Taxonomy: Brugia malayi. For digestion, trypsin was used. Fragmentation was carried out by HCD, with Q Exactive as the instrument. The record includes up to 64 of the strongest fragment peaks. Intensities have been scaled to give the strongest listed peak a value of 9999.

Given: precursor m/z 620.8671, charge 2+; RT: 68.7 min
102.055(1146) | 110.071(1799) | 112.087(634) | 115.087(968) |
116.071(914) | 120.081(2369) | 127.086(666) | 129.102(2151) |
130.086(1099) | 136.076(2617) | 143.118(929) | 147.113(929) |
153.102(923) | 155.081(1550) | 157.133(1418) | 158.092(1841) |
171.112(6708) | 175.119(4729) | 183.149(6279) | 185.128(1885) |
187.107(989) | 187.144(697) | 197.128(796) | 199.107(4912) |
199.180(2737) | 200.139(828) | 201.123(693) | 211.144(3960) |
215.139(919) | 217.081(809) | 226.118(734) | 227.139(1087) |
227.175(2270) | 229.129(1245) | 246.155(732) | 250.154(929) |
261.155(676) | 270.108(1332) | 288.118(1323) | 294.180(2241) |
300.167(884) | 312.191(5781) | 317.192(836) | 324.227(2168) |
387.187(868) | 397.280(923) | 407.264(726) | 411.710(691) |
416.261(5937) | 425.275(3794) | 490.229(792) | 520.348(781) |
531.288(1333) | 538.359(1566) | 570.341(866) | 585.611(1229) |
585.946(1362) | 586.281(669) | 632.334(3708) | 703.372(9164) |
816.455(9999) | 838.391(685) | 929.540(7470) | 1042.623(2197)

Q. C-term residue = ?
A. Arginine [R].

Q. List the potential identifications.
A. TPILLATDVAAR
Chance of being right: 99%

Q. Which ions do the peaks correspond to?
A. 175.119 [y1]; 246.155 [y2]; 317.192 [y3]; 416.261 [y4]; 531.288 [y5]; 632.334 [y6]; 703.372 [y7]; 816.455 [y8]; 929.540 [y9]; 1042.623 [y10]; 570.341 [y11²⁺]; 199.107 [b2]; 312.191 [b3]; 425.275 [b4]; 538.359 [b5]; 158.092 [y1-NH3]; 229.129 [y2-NH3]; 300.167 [y3-NH3]; 294.180 [b3-H2O]; 407.264 [b4-H2O]; 520.348 [b5-H2O]; 171.112 [a2]; 397.280 [a4]; 157.133 [internal LA-CO]; 183.149 [internal PI-CO]; 185.128 [internal LA]; 199.180 [internal IL-CO]; 211.144 [internal PI]; 217.081 [internal TD]; 227.175 [internal IL]; 270.108 [internal ATD-H2O]; 288.118 [internal ATD]; 324.227 [internal PIL]; 387.187 [internal ATDV]; 112.087 [immonium R-NH3]

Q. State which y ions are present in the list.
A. y1, y2, y3, y4, y5, y6, y7, y8, y9, y10 and y11.

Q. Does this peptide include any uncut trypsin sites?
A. It has none.